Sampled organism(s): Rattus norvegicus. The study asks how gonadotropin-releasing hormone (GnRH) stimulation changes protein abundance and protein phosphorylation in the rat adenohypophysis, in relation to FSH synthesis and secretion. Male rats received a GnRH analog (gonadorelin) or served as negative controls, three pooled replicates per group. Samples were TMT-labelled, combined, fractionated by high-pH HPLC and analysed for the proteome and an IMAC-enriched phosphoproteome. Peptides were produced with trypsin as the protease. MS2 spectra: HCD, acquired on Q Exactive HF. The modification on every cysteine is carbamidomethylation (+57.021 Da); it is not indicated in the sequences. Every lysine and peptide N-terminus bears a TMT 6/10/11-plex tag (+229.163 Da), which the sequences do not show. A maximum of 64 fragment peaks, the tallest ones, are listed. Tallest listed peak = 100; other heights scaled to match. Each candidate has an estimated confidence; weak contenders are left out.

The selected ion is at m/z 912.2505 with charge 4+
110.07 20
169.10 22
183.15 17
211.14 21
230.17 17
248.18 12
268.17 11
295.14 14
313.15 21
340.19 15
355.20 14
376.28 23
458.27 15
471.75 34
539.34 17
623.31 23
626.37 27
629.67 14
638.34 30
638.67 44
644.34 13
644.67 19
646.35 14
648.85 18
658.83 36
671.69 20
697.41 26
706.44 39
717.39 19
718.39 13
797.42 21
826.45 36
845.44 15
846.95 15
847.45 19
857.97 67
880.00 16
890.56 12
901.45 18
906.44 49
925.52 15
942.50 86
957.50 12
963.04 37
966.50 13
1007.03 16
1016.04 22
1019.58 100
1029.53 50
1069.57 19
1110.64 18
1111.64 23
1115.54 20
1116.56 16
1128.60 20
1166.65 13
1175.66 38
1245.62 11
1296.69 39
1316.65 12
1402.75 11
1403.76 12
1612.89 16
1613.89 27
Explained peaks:
- 458.27: y4
- 646.35: y6 +ST
- 717.39: y7 +A
- 845.44: y8 +Q
- 942.50: y9 +P
- 471.75: y9^2+
- 1029.53: y10 +S
- 1128.60: y11 +V
- 1296.69: y13 +PA
- 648.85: y13^2+
- 901.45: b6
- 1115.54: b8 +VD
- 857.97: b11^2+ +IEK
- 963.04: b13^2+ +PL
- 1019.58: b14^2+ +L
- 1175.66: b17^2+ +PSQ
- 1166.65: b17-H2O^2+
- 169.10: internal-PA
- 183.15: internal-PL-CO
- 211.14: internal-PL
- 268.17: internal-PAV
- 295.14: internal-PSQ-H2O
- 313.15: internal-PSQ
- 355.20: internal-PAVS
- 230.17: tag ion
Best match: LQDDEAVDIEKPLLPSQPAVSPQASTPVSR, 90%
Theoretical neutral mass: 3644.9667 Da
Backbone bonds with an ion: 13 of 29
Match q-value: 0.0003
Protein: TP53-binding protein 1 (Tp53bp1, F1M842)
Residues: 411-440
Residues whose order the peaks leave open: L1-A6, V7-D8, I9-K11, P12-L13, P15-Q17, P18-A19, S25-T26, P27-R30